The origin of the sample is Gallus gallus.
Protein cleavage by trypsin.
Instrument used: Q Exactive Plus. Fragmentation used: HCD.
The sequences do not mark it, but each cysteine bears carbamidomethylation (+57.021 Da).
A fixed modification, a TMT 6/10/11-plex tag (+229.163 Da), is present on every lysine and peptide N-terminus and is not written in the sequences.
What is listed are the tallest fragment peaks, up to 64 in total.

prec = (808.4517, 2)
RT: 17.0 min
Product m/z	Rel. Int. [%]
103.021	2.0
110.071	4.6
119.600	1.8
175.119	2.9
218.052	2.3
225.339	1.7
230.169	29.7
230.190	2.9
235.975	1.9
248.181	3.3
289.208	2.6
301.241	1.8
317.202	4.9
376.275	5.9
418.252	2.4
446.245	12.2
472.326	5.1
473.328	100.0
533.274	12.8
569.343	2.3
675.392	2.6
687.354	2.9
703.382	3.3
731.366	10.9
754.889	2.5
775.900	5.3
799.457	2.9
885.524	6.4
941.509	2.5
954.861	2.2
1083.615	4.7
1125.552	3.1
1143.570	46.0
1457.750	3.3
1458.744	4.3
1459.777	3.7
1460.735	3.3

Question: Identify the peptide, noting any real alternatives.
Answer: SESPTPLSDPK
Confidence: 0.99
Runners-up: n/a

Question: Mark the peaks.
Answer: y1 (376.28), y2 (473.33), y4 (675.39), y6 (885.52), y8 (1083.62), b1 (317.20), b2 (446.25), b3 (533.27), b5 (731.37), b7 (941.51), b9 (1143.57), b9-H2O (1125.55), a1 (289.21), a2 (418.25), a5 (703.38), parent-H2O++ (799.46), intact tag (230.17)